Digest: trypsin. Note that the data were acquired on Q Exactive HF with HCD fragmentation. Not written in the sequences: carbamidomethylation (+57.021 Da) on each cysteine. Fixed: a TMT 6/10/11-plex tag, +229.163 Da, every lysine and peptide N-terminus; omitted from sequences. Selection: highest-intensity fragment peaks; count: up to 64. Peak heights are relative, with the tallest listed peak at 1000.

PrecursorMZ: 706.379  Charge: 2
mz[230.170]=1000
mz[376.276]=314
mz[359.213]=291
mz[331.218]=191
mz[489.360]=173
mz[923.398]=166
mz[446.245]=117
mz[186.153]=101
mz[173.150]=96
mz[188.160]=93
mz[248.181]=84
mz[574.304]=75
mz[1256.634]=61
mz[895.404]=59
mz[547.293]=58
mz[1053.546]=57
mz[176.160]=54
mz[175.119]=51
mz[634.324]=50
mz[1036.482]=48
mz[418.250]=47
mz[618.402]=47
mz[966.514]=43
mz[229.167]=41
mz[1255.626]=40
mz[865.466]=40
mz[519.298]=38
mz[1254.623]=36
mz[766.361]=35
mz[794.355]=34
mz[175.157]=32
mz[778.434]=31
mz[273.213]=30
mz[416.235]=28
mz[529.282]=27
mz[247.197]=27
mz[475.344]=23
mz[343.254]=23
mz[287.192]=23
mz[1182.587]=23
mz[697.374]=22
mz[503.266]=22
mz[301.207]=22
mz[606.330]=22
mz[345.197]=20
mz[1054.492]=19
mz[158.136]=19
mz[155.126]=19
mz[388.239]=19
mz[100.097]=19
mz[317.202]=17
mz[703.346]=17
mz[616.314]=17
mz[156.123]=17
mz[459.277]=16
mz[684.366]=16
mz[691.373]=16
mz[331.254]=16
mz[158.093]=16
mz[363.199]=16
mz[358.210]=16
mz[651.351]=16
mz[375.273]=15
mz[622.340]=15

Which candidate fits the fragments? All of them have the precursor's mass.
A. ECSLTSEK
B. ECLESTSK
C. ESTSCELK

C, peptide ESTSCELK. Matches (b and y ions) = 4 for A, 4 for B and 14 for C.

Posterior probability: 99%
Ions assigned: 230.170 is tag ion, 376.276 is y1, 359.213 is b1, 331.218 is a1, 489.360 is y2, 923.398 is b6, 446.245 is b2, 895.404 is a6, 547.293 is b3, 1053.546 is y7, 634.324 is b4, 1036.482 is b7, 418.250 is a2, 618.402 is y3, 966.514 is y6, 865.466 is y5, 519.298 is a3, 766.361 is a5, 794.355 is b5, 778.434 is y4, 529.282 is b3-H2O, 697.374 is precursor-H2O^2+, 606.330 is a4, 616.314 is b4-H2O